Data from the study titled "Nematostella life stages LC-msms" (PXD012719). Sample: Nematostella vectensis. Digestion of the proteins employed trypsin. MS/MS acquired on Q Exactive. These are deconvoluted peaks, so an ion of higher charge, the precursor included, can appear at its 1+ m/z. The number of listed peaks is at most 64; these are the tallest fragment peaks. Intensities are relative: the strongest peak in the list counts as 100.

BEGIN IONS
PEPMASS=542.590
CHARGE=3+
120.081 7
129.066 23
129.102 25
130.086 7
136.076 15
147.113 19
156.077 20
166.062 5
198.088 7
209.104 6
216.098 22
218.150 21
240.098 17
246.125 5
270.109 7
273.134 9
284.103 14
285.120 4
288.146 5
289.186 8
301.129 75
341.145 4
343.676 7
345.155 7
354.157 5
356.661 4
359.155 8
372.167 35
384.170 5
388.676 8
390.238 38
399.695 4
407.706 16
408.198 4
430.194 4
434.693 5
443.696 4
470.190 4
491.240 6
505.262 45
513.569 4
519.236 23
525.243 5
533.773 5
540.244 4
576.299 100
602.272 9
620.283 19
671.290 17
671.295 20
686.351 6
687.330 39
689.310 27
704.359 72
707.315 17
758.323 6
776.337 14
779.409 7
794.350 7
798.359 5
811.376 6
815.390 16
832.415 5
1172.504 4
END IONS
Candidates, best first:
- YHAFTSSQQADTAAK (prob. 99%)
Mods: none | Calculated monoisotopic mass: 1624.7481 Da | Neutral mass: 1624.748 Da | Termini: one end was not made by the enzyme
Fragment matches:
147.113: y1
218.150: y2
289.186: y3
390.238: y4
505.262: y5
576.299: y6
704.359: y7
832.415: y8
301.129: b2
372.167: b3
519.236: b4
620.283: b5
707.315: b6
354.157: b6++
794.350: b7
129.102: y1-H2O
130.086: y1-NH3
686.351: y7-H2O
687.330: y7-NH3
343.676: y7-H2O++
815.390: y8-NH3
407.706: y8-H2O++
408.198: y8-NH3++
602.272: b5-H2O
689.310: b6-H2O
345.155: b6-H2O++
776.337: b7-H2O
388.676: b7-H2O++
273.134: a2
491.240: a4
198.088: int. SQ-H2O
209.104: int. HA
216.098: int. SQ
359.155: int. ADTA
120.081: imm F
136.076: imm Y